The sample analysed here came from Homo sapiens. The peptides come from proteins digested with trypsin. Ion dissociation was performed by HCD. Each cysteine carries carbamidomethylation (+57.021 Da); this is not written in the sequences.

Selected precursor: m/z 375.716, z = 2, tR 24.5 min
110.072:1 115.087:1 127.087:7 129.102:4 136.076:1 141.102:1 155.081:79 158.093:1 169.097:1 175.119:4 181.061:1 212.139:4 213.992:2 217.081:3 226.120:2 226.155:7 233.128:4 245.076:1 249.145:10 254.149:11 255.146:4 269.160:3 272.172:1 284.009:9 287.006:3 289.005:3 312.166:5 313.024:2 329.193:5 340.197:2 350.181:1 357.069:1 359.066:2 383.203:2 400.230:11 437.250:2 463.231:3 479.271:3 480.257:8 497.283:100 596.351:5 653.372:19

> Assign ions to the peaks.
175.119: y1
272.172: y2
329.193: y3
400.230: y4
497.283: y5
249.145: y5(2+)
596.351: y6
653.372: y7
155.081: b2
254.149: b3
158.093: y1-NH3
255.146: y2-NH3
312.166: y3-NH3
383.203: y4-NH3
480.257: y5-NH3
127.087: a2
226.155: a3
141.102: internal-PA-CO
169.097: internal-PA
226.120: internal-PAG

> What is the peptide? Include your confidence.
PGVPAGPR (near certain, 99%)

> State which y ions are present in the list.
y1, y2, y3, y4, y5, y6 and y7.